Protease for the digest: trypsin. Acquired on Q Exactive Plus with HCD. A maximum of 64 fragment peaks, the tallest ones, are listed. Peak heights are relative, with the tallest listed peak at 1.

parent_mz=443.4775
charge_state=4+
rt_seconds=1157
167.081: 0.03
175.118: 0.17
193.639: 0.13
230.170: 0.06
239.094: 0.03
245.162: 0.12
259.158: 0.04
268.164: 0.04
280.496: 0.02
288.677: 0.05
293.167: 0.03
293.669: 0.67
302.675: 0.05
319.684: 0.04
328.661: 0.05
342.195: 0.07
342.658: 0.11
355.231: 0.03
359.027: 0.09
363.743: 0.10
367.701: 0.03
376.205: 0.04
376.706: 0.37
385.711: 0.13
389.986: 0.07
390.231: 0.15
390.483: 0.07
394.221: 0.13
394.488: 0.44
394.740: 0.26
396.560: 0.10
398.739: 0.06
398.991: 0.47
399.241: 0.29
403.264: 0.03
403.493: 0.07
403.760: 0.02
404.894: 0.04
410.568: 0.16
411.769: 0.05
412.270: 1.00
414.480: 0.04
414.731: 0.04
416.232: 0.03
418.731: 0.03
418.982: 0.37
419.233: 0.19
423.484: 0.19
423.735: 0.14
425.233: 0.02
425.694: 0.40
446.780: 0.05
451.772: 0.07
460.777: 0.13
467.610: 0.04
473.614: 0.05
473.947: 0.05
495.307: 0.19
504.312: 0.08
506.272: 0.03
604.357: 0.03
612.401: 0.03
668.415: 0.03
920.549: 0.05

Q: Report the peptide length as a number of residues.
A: Length: 10 residues.

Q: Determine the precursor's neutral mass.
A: In daltons, 1769.881, from (m/z − 1.00728) × 4.

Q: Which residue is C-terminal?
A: Arginine, i.e. R.

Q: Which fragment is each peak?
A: [(175.118, "y1 +R"), (363.743, "y4++ +PPK(tmt)"), (412.270, "y5++ +P"), (193.639, "b1++ +(tmt)-R"), (259.158, "b2++ +M"), (342.658, "b3++ +S(ph)"), (612.401, "y3-NH3"), (355.231, "y4-NH3++"), (403.760, "y5-NH3++"), (446.780, "y6-H3PO4++"), (495.307, "y7-H3PO4++"), (293.669, "b3-H3PO4++"), (342.195, "b4-H3PO4++"), (425.694, "b5-H3PO4++"), (418.982, "precursor-H3PO4++++"), (230.170, "intact tag"), (419.233, "precursor-H3PO4++++ isotope")]

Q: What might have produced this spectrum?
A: (tmt)-RMS(ph)PS(ph)PPPK(tmt)R, probability 99%

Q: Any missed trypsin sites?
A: It contains 2, located after R1 and K9.

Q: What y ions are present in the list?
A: y1, y4 and y5.

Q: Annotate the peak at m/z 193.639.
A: Identity of m/z 193.639: b1++ - the first residue (R), charge 2+.

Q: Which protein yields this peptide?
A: Serine/arginine repetitive matrix protein 1 (srrm1, E7F1X7), residues 586 to 595.